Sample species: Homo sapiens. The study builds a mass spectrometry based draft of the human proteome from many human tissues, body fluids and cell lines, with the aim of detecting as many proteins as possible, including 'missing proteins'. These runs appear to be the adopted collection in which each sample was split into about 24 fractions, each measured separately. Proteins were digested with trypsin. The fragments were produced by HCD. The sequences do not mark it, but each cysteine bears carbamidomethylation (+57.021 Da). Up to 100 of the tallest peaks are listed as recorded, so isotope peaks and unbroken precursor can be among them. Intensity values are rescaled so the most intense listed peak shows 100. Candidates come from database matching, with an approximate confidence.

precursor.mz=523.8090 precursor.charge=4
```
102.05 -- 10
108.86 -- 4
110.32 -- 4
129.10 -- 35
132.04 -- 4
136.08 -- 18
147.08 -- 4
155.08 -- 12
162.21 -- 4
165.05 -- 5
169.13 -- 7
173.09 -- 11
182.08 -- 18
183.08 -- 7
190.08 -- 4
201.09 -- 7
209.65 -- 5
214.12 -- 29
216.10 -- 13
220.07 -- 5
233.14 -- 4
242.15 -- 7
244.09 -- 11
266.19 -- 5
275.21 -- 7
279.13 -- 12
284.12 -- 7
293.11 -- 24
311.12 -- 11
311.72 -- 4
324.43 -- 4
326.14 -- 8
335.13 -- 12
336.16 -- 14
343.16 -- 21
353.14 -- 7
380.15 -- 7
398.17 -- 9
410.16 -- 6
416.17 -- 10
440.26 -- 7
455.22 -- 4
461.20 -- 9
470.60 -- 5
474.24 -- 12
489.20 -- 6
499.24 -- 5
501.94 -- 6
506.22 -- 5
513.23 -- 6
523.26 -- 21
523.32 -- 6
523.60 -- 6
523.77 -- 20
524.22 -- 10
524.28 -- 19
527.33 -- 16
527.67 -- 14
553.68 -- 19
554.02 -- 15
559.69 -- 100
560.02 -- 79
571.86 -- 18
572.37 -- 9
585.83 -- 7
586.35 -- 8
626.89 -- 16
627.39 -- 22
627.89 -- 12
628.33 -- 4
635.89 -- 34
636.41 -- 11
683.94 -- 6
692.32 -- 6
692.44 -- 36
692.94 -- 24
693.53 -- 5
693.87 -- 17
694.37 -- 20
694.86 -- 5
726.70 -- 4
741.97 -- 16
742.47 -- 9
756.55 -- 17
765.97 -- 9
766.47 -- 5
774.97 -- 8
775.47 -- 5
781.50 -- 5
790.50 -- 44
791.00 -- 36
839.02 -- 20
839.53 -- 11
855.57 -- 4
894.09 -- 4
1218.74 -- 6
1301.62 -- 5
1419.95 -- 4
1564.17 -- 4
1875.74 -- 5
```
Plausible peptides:
1. EATNPPVIQEEKPKKKKK 0.99
Molecular formula: C93H162N26O28 | Calculated mass: 2091.2052 Da | Mass error: +0.8 ppm | Explained intensity: 51% | Bonds covered: 9 of 17 | From protein: Protein disulfide-isomerase A3 (PDIA3, P30101) | Species: Homo sapiens | Precursor neutral mass: 2091.207 Da
Matched peaks: [(102.05, "a1"), (129.10, "y1-H2O"), (173.09, "a2"), (183.08, "b2-H2O"), (201.09, "b2"), (216.10, "TN internal"), (242.15, "IQ internal"), (275.21, "y2"), (284.12, "b3-H2O"), (398.17, "b4-H2O"), (416.17, "b4"), (513.23, "b5"), (527.33, "y13 3+"), (527.67, "y13 3+ isotope"), (559.69, "y14 3+"), (560.02, "y14 3+ isotope"), (571.86, "y9 2+"), (572.37, "y9 2+ isotope"), (626.89, "y10-H2O 2+"), (627.39, "y10-NH3 2+"), (627.89, "y10-NH3 2+ isotope"), (635.89, "y10 2+"), (692.44, "y11 2+"), (692.94, "y11 2+ isotope"), (741.97, "y12 2+"), (756.55, "y6"), (790.50, "y13 2+"), (791.00, "y13 2+ isotope"), (839.02, "y14 2+"), (839.53, "y14 2+ isotope")]